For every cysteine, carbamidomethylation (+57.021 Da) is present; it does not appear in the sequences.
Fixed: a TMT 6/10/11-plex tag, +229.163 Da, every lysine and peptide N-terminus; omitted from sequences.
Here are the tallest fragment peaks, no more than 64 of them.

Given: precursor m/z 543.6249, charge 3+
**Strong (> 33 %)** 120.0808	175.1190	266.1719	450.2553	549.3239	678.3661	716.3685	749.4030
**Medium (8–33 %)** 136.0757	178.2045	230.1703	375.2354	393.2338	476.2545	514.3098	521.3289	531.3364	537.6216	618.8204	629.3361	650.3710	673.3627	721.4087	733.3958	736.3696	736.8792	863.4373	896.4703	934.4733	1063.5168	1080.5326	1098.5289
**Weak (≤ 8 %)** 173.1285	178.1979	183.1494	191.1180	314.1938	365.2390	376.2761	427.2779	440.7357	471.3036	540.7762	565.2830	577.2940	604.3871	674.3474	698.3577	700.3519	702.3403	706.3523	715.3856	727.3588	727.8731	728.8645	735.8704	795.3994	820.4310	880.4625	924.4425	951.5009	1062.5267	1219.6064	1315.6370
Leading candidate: YGVEAFSDSLRR
Probability correct: 0.99
Calculated monoisotopic mass: 1627.8521 Da
Error: +0.5 ppm
Matched intensity: 80%
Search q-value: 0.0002
Matched peaks:
120.0808 → immonium F
136.0757 → immonium Y
175.1190 → y1
230.1703 → tag ion
266.1719 → y4^2
314.1938 → y2-17
365.2390 → a1
393.2338 → b1
427.2779 → y3-17
440.7357 → y7^2
450.2553 → b2
476.2545 → y8^2
514.3098 → y4-17
521.3289 → a3
531.3364 → y4
537.6216 → prec-18^3
540.7762 → y9^2
549.3239 → b3
618.8204 → y11^2
629.3361 → y5-17
650.3710 → a4
678.3661 → b4
715.3856 → y6-18
716.3685 → y6-17
721.4087 → a5
727.8731 → b11^2
733.3958 → y6
749.4030 → b5
863.4373 → y7-17
880.4625 → y7
896.4703 → b6
934.4733 → y8-17
951.5009 → y8
1062.5267 → y9-18
1063.5168 → y9-17
1098.5289 → b8
1219.6064 → y11-17

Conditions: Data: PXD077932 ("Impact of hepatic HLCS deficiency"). The specimen is from Mus musculus. Recorded for this sample: run type: fraction series; material: liver; genotype: Hlcs floxed; time: 24 h fasted; tmt mix: eGFP-injected control and iCre-injected Hlcs liver knockout; fraction: 4. Protein digestion was performed with trypsin. Fragment spectra were generated by HCD and measured on Orbitrap Fusion Lumos.